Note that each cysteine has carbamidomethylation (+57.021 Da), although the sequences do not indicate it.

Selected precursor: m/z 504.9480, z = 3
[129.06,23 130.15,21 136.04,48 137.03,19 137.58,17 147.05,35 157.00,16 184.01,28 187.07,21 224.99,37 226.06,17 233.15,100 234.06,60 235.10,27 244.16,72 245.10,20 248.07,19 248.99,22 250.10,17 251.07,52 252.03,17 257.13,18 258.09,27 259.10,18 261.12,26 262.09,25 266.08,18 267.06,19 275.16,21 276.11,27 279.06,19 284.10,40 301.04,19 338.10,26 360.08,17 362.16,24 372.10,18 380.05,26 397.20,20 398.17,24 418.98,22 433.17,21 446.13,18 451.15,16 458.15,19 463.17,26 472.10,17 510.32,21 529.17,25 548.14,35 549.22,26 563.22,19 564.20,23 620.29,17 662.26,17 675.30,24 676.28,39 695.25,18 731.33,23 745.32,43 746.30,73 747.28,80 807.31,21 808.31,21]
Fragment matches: 129.06 [y1-H2O], 136.04 [imm(Y)], 147.05 [y1], 233.15 [a2], 261.12 [b2], 266.08 [y2-H2O], 284.10 [y2], 397.20 [y3], 458.15 [y7(2+)], 510.32 [y4]
Proposed sequence: FLSHLNYQIIHK
Est. probability: 99%
Competing matches: none
Modifications: none; Formula: C72H109N19O17; Calculated mass: 1511.8249 Da; Precursor mass error: -1.8 ppm; Protein: Methyltransferase type 11 (Tery_1357, Q116A4); Protein positions: 202-213; Taxon: Trichodesmium erythraeum

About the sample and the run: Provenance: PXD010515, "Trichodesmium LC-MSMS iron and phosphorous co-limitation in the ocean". Sample origin: Trichodesmium erythraeum IMS101. Proteins were cut into peptides with trypsin. The measurements were made on Orbitrap Fusion. Fragments were measured at unit resolution, so match them within 0.5 m/z.